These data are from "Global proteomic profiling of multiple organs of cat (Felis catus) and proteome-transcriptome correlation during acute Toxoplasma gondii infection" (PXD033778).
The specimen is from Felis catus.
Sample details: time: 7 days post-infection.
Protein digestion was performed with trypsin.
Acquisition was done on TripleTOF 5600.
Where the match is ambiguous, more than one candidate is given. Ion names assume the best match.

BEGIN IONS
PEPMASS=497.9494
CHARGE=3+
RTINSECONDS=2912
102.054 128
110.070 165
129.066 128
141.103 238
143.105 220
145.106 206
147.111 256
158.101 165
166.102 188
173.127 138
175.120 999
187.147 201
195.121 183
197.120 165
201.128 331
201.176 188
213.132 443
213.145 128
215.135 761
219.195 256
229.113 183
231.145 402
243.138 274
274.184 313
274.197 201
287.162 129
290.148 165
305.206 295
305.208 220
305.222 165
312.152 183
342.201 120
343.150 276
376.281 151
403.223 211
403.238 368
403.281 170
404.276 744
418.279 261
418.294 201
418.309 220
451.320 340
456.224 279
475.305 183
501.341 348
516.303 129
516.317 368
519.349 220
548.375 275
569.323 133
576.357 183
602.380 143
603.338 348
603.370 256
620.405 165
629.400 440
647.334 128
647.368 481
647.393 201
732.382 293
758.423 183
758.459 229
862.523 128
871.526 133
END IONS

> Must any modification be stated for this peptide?
Yes, the following: an iTRAQ 8-plex tag on the N-terminus.

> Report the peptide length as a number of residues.
11 residues in total.

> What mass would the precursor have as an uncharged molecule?
1490.826 Da [(m/z − 1.00728) × 3].

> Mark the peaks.
y1+ +R 175.120, y2+ +D 290.148, y3+ +L 403.223, y4+ +L 516.317, y5+ +S 603.338, y6+ +E 732.382, b1+ +(itraq8)-V 404.276, b4+ +AGD 647.368, a1+ 376.281, internal LLD 342.201, immonium E 102.054

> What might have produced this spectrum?
(itraq8)-VAGDIESLLDR (99%)

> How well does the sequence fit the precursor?
The error is +1.1 ppm, given a calculated m/z of 497.9489.